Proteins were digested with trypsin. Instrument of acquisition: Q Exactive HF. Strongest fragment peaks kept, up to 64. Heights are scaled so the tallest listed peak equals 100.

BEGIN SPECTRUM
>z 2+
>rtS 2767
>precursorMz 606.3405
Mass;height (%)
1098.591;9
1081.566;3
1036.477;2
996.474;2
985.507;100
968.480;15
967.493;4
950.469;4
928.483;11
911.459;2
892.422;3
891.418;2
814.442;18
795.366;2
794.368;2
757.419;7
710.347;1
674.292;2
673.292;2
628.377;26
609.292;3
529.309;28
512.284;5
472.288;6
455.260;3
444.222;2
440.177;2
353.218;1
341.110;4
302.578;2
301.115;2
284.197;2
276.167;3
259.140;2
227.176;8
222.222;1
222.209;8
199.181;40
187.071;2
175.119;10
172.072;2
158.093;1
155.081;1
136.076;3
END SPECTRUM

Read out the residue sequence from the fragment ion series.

The 2+ precursor ion, m/z 606.3405, has neutral mass 1210.666 Da.

Reading from the C-terminal end, the y series starts at water plus a proton (19.018):
y1 175.119: +156.101 = R
y2 276.167: +101.048 = T
y4 472.288: +196.121 = a gap that could be P + V
y5 529.309: +57.021 = G
y6 628.377: +99.068 = V
y7 757.419: +129.042 = E
y8 814.442: +57.023 = G
y9 928.483: +114.041 = N
y10 985.507: +57.024 = G
y11 1098.591: +113.084 = L/I
From the final y ion to the full peptide (MH+): 113.08 = L/I

b ions, from the N-terminus, starting at a proton (1.007):
b2 227.176: +226.169 = perhaps L/I + L/I
b3 284.197: +57.021 = G
b5 455.260: +171.063 = a gap that could be G + N

So far the sequence reads LLGNGEVG[196.121 Da]TR, with masses in place of the unread parts. Mass does not tell L from I, so L stands for either.

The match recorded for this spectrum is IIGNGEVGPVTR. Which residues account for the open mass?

Gap 196.121 -> PV (196.121)
Whole peptide: calculated 1210.667 Da, measured 1210.666.

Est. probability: 0.99
Interpreted peaks:
* 175.119 = y1
* 276.167 = y2
* 472.288 = y4
* 529.309 = y5
* 628.377 = y6
* 757.419 = y7
* 814.442 = y8
* 928.483 = y9
* 985.507 = y10
* 1098.591 = y11
* 227.176 = b2
* 284.197 = b3
* 455.260 = b5
* 158.093 = y1-NH3
* 259.140 = y2-NH3
* 512.284 = y5-NH3
* 911.459 = y9-NH3
* 967.493 = y10-H2O
* 968.480 = y10-NH3
* 1081.566 = y11-NH3
* 199.181 = a2
* 155.081 = int GP
* 172.072 = int GN
* 187.071 = int GE
* 301.115 = int NGE
* 353.218 = int VGPV